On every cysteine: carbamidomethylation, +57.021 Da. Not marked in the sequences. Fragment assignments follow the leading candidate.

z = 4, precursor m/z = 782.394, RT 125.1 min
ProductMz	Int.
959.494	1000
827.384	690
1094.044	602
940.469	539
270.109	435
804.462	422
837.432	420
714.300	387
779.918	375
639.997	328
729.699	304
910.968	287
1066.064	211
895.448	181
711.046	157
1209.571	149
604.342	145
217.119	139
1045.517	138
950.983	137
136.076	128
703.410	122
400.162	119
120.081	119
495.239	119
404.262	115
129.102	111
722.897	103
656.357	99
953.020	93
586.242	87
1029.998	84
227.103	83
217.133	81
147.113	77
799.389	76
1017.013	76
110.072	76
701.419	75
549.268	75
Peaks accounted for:
110.072,H immonium
120.081,F immonium
129.102,y1-H2O
147.113,y1
270.109,int. PGD
400.162,b3
404.262,y3
586.242,b4
604.342,y5
639.997,y17³⁺
703.410,y6
714.300,b5
722.897,y13²⁺
729.699,y20³⁺
779.918,y14²⁺
799.389,a6
827.384,b6
837.432,y15²⁺
910.968,y16²⁺
940.469,b7
950.983,y17-NH3²⁺
959.494,y17²⁺
1017.013,y18²⁺
1045.517,y19²⁺
1094.044,y20²⁺
1209.571,b10
Proposed sequence: FDHWQILPGDPFDNSSRPSQVVAETRK
Estimated confidence: almost certain, 99%
Formula: C139H208N40O43; Calculated mass: 3125.5319 Da; Intensity explained: 78%; Backbone bonds with an ion: 16 of 26; From protein: Elongation factor 2 (EEF2, P13639); Species: Homo sapiens; Order not fixed by the main ion series: F1-H3, S15-V21, A23-E24, T25-R26

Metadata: The origin of the sample is Homo sapiens. The sample: material: stimulated saliva; extract: LysC and trypsin digest; method: nano-LC C18 reversed phase, Q Exactive HF, top12 DDA HCD. The spectra were recorded with HCD fragmentation.